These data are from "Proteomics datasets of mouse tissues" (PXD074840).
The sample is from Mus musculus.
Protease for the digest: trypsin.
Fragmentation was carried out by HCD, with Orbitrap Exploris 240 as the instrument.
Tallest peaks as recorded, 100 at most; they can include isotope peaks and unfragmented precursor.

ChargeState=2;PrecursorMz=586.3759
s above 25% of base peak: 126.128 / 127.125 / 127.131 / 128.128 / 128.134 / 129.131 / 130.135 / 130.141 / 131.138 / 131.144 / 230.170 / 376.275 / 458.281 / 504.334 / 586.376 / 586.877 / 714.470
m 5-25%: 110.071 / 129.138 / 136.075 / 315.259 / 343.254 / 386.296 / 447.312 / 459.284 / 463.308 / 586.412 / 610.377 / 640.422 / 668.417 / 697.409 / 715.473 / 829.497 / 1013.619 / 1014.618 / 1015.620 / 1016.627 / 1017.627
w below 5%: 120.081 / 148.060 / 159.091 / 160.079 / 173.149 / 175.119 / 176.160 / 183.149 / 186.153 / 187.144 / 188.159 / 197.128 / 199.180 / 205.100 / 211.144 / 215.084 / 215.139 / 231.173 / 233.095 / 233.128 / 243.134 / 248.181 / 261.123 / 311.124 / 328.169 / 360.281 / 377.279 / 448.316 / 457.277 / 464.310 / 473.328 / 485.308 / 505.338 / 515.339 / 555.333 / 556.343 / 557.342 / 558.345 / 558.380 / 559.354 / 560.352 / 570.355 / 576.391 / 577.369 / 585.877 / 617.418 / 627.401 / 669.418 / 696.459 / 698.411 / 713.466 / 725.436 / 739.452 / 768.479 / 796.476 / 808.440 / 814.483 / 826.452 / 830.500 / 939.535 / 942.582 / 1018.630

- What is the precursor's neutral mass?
  Taking the proton mass 1.00728 off the m/z and then multiplying by 2 gives 1170.737 Da.

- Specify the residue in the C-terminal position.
  K (lysine).

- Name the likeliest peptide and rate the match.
    [TMT6plex]-LDPIGAK[TMT6plex] (confidence 0.99)

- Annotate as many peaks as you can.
  376.275 y1
447.312 y2
504.334 y3
617.418 y4
714.470 y5
829.497 y6
343.254 b1
458.281 b2
555.333 b3
668.417 b4
725.436 b5
796.476 b6
315.259 a1
640.422 a4
768.479 a6
577.369 prec-H2O^2
586.376 prec^2
183.149 PI-CO internal
211.144 PI internal
230.170 tag ion
126.128 reporter
127.125 reporter
127.131 reporter
128.128 reporter
128.134 reporter
129.131 reporter
129.138 reporter
130.135 reporter
130.141 reporter
131.138 reporter
131.144 reporter
231.173 tag ion iso1
377.279 y1 iso1
448.316 y2 iso1
459.284 b2 iso1
505.338 y3 iso1
586.877 prec^2 iso1
669.418 b4 iso1
715.473 y5 iso1
830.500 y6 iso1

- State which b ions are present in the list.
  b1, b2, b3, b4, b5 and b6.

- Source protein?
  GrpE protein homolog 1, mitochondrial (Grpel1, Q99LP6), residues 163 to 169.

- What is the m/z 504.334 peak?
  m/z 504.334, ion y3, the last 3 residues (GAK), charge 1+.

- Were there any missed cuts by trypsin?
  None.